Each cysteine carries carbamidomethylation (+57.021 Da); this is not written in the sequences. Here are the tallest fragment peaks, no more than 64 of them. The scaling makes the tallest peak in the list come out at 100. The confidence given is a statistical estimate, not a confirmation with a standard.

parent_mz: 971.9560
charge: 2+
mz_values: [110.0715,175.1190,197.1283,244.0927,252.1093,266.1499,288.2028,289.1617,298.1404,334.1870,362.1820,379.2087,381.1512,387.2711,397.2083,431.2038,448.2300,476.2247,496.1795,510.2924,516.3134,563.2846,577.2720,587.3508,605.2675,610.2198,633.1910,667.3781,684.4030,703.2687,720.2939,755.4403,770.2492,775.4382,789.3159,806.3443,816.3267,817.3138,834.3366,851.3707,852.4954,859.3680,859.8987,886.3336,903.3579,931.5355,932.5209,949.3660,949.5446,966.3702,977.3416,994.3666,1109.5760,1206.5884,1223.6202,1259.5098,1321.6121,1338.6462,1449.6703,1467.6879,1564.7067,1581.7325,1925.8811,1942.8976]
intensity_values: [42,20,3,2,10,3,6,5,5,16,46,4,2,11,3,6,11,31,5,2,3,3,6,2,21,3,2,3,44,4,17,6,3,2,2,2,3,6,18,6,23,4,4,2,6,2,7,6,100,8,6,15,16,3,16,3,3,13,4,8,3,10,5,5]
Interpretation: [-17.0265]-QIHNEDNCPPAPAEVLR, 0.99
Modifications: cyclisation to pyroglutamate on the N-terminus
Explained intensity: 92%
Backbone bonds with an ion: 15 of 16
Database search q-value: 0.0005
Ion assignments: 110.07 -> Imm-H | 175.12 -> y1 | 197.13 -> a2 | 244.09 -> internal NE | 252.11 -> internal HN | 266.15 -> internal PPA | 288.20 -> y2 | 298.14 -> internal PAE | 334.19 -> a3 | 362.18 -> b3 | 381.15 -> internal HNE | 387.27 -> y3 | 397.21 -> internal PAEV | 448.23 -> a4 | 476.22 -> b4 | 496.18 -> internal HNED | 510.29 -> internal PAEVL | 516.31 -> y4 | 563.28 -> internal PPAPAE | 577.27 -> a5 | 587.35 -> y5 | 605.27 -> b5 | 667.38 -> y6-17 | 684.40 -> y6 | 703.27 -> b6-17 | 720.29 -> b6 | 755.44 -> y7 | 806.34 -> a7 | 816.33 -> b7-18 | 817.31 -> b7-17 | 834.34 -> b7 | 852.50 -> y8 | 859.90 -> y15^2 | 931.54 -> y9-18 | 932.52 -> y9-17 | 949.54 -> y9 | 966.37 -> a8 | 977.34 -> b8-17 | 994.37 -> b8 | 1109.58 -> y10 | 1206.59 -> y11-17 | 1223.62 -> y11 | 1259.51 -> b11 | 1321.61 -> y12-17 | 1338.65 -> y12 | 1449.67 -> y13-18 | 1467.69 -> y13 | 1564.71 -> y14-17 | 1581.73 -> y14 | 1942.90 -> precursor

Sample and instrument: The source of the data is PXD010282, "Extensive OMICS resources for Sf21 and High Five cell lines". The study covers Spodoptera frugiperda and Trichoplusia ni. The proteins were cleaved with trypsin. Note that fragments of known charge are reported as if singly charged.